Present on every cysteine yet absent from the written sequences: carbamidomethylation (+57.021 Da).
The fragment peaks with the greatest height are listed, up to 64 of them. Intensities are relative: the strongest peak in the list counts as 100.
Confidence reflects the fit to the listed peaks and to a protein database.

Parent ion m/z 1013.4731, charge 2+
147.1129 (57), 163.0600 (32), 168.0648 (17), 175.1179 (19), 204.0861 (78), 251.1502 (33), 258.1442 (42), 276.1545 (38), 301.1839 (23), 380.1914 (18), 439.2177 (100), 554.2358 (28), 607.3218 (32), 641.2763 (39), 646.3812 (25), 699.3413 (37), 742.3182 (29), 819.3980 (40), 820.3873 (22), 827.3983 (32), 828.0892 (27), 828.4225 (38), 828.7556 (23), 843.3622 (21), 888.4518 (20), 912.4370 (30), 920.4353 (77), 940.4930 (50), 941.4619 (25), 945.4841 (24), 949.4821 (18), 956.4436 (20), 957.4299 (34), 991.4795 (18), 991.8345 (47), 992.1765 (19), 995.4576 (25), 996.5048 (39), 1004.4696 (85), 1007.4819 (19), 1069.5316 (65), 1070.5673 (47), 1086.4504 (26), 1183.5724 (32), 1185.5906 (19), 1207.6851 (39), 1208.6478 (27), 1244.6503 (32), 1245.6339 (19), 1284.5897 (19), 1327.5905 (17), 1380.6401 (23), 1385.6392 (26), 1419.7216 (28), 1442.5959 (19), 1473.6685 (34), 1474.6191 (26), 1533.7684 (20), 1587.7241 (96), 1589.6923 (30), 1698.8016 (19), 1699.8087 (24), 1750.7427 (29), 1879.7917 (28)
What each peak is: 147.1129 = y1+ +K | 276.1545 = y2+ +E | 439.2177 = y3+ +Y | 554.2358 = y4+ +D | 641.2763 = y5+ +S | 742.3182 = y6+ +T | 843.3622 = y7+ +T | 957.4299 = y8+ +N | 1086.4504 = y9+ +E | 1327.5905 = y11+ +QI | 920.4353 = y15++ | 699.3413 = b6+ | 827.3983 = b7+ +Q | 940.4930 = b8+ +I | 1069.5316 = b9+ +E | 1183.5724 = b10+ +N | 1385.6392 = b12+ +TT | 1587.7241 = b14+ +SD | 258.1442 = y2-H2O+ | 1004.4696 = parent-H2O++
Proposed peptide: ADQLRDQIENTTSDYEK
Confidence in the match: confident, 99%
Molecular formula: C83H132N24O35 | Theoretical neutral mass: 2024.9287 Da | Mass error: +1.5 ppm | Share of listed intensity explained: 43% | Backbone bonds with an ion: 12 of 16 | Protein: Heat shock protein 60 (100114031, A0A7M7G1E7) | Protein's organism: Nasonia vitripennis | Measured neutral mass: 2024.932 Da | Order not shown by the fragments: A1-D2, Q3-D6

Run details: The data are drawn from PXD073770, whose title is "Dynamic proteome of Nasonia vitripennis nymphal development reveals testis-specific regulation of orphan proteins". Source organism: Nasonia vitripennis. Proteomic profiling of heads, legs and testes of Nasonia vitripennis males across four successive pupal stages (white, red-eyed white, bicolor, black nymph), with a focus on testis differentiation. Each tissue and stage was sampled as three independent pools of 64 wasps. The proteins were cleaved with trypsin. Instrument: Q Exactive HF.